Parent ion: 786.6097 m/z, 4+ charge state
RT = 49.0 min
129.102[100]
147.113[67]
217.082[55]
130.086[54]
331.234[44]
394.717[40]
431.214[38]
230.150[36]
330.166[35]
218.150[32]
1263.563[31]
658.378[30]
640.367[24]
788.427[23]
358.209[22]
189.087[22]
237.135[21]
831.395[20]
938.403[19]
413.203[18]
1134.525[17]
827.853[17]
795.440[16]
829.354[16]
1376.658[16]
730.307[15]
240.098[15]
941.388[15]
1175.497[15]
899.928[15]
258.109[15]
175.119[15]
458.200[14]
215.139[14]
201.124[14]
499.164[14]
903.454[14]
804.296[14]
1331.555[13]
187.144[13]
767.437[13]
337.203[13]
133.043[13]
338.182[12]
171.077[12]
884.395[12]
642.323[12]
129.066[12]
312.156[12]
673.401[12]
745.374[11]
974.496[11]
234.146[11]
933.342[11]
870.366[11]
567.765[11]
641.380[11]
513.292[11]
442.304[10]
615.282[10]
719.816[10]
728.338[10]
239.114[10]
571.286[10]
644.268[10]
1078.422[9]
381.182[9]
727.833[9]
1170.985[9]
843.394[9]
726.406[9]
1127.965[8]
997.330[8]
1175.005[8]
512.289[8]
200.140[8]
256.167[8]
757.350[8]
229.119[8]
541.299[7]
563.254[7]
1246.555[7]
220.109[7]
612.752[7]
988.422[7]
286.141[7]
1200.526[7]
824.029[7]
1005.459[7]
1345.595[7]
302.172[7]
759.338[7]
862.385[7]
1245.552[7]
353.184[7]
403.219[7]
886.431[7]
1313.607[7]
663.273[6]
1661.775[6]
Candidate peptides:
* TDLTKVHTEC[Carbamidomethyl]C[Carbamidomethyl]HGDLLEC[Carbamidomethyl]ADDRADLAK | 99%
Modified residues: carbamidomethylation on C10, carbamidomethylation on C11 and carbamidomethylation on C18
Explained intensity: 72%
Source protein: Albumin (ALB, P02768)
Taxon: Homo sapiens
Measured neutral mass: 3142.410 Da
Residues the ladder does not order: T1-D2, T8-C11, G13-D14, R22-D24
Marked peaks: 129.102 = y1-18, 147.113 = y1, 217.082 = b2, 130.086 = y1-17, 331.234 = y3, 394.717 = y7(2+), 431.214 = b4, 230.150 = int(TK), 330.166 = b3, 218.150 = y2, 1263.563 = y11, 658.378 = b6, 640.367 = b6-18, 788.427 = y7, 189.087 = a2, 237.135 = int(VH), 831.395 = y15(2+), 938.403 = b24(3+), 413.203 = b4-18, 1134.525 = y10, 827.853 = b14(2+), 795.440 = b7, 829.354 = y21(3+), 1376.658 = y12, 1175.497 = y20(2+) M+1, 899.928 = y16(2+), 458.200 = int(ADDR), 215.139 = int(LT), 201.124 = y2-17, 903.454 = y8, 187.144 = int(LT-28), 767.437 = a7, 337.203 = y6(2+), 133.043 = immonium C(cam), 338.182 = int(VHT), 884.395 = b15(2+), 312.156 = b3-18, 673.401 = y6, 745.374 = y13(2+), 974.496 = y9, 567.765 = y10(2+), 442.304 = int(LTKV), 239.114 = int(HT), 1175.005 = y20(2+), 200.140 = y2-18, 229.119 = int(DL), 541.299 = b5-18, 1246.555 = y11-18 M+1, 286.141 = int(GDL), 1005.459 = b17(2+), 1345.595 = b11, 302.172 = a3, 862.385 = y22(3+), 1245.552 = y11-18, 403.219 = a4, 886.431 = y8-17, 1661.775 = y15

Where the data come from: Organism: Homo sapiens. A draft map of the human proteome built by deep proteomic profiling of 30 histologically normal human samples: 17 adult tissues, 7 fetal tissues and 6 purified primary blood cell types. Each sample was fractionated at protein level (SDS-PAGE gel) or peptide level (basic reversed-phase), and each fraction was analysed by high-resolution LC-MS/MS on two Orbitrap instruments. Experimental condition: clinical group: histologically normal; time: fetal; material: liver; extract: basic reversed-phase peptide fractionation; method: basic reversed-phase fractionation, LTQ Orbitrap Elite; fraction: 21. Note that fragmentation was by HCD.